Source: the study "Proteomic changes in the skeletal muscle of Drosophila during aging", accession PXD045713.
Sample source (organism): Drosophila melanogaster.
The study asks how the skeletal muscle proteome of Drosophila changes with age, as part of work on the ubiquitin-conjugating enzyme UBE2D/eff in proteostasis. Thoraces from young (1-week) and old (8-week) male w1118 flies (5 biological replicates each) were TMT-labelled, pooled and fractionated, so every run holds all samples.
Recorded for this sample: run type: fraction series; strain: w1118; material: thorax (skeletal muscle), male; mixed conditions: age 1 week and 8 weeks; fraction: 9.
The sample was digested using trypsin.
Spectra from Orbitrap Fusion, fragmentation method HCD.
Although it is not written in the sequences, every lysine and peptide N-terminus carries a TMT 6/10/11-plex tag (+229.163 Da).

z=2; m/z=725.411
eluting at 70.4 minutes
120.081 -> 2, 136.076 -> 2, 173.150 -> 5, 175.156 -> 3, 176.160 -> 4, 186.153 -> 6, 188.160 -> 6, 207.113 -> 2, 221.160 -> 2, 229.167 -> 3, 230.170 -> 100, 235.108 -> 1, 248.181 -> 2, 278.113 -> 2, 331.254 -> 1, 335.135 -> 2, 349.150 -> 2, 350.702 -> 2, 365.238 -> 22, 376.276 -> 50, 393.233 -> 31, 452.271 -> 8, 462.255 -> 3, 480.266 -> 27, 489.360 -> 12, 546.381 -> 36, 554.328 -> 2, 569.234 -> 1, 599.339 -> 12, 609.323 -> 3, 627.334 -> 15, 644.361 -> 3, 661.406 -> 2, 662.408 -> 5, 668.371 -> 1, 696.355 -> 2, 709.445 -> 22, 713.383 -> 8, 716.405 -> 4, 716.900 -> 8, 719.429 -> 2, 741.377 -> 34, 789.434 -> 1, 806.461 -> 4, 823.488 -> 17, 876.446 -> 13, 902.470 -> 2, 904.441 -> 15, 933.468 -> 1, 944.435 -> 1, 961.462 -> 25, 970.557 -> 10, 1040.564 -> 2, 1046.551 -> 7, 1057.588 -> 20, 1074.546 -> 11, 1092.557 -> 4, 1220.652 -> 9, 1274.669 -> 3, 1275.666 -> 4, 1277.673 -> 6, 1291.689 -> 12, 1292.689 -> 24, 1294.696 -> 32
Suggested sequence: YSFNYGIK
Match confidence: 0.99
Formula: C64[13C]8H106N12[15N]2O17 | Calculated monoisotopic mass: 1448.8069 Da | Explained intensity: 78% | Cleavages seen: 7 of 7 | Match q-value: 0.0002 | Protein's organism: Drosophila melanogaster | Observed mass: 1448.807 Da | Stretches of unproven order: none
Annotated peaks: 230.170 is whole tag; 376.276 is y1; 546.381 is y3; 741.377 is b4; 393.233 is b1; 480.266 is b2; 961.462 is b6; 709.445 is y4; 365.238 is a1; 1057.588 is y7; 823.488 is y5; 904.441 is b5; 627.334 is b3; 876.446 is a5; 489.360 is y2; 599.339 is a3; 1074.546 is b7; 970.557 is y6; 713.383 is a4; 452.271 is a2; 716.900 is precursor-NH3++; 1046.551 is a7; 716.405 is precursor-H2O++; 806.461 is y5-NH3; 609.323 is b3-H2O; 462.255 is b2-H2O; 349.150 is int(SFN); 278.113 is int(NY); 136.076 is Y immonium; 335.135 is int(NYG); 1040.564 is y7-NH3; 207.113 is int(SF-CO); 120.081 is F immonium; 235.108 is int(SF); 944.435 is b6-NH3; 933.468 is a6